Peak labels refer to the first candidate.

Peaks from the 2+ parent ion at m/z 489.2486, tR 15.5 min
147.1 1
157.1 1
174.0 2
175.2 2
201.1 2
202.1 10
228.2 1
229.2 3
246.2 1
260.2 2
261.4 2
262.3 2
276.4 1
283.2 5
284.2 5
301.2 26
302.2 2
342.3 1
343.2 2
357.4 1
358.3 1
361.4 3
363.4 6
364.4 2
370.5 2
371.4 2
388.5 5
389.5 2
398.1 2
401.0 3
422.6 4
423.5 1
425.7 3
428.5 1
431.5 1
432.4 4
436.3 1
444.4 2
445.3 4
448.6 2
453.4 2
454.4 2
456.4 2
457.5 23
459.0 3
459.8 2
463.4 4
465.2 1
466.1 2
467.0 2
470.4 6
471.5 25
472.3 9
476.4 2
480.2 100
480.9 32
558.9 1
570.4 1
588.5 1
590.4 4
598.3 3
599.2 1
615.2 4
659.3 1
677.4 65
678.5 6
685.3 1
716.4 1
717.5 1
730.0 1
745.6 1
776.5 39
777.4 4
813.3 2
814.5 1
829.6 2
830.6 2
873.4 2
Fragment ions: 202.1 (b2), 283.2 (b3-H2O), 301.2 (b3), 363.4 (y3), 364.4 (y3+i), 432.4 (y8²⁺), 476.4 (y4), 480.2 (parent-H2O²⁺), 590.4 (y5), 598.3 (b6-NH3), 599.2 (b6-NH3+i), 677.4 (y6), 678.5 (y6+i), 776.5 (y7), 777.4 (y7+i)
Rank 1: NSVSNLSEK
Estimated confidence: 99%
Formula: C39H68N12O17
Calculated mass: 976.4825 Da
Precursor mass error: +0.1 ppm
Share of listed intensity explained: 57%
Backbone bonds with an ion: 6 of 8
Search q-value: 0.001
Neutral mass: 976.483 Da

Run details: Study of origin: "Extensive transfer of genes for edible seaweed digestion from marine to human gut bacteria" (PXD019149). Organism: Bacteroides thetaiotaomicron. Recorded for this sample: strain: 3731. enzyme=trypsin. The measurements used LTQ Orbitrap Classic as the mass spectrometer and CID for fragmentation. Fragment masses are of low resolution, good to about 0.5 m/z.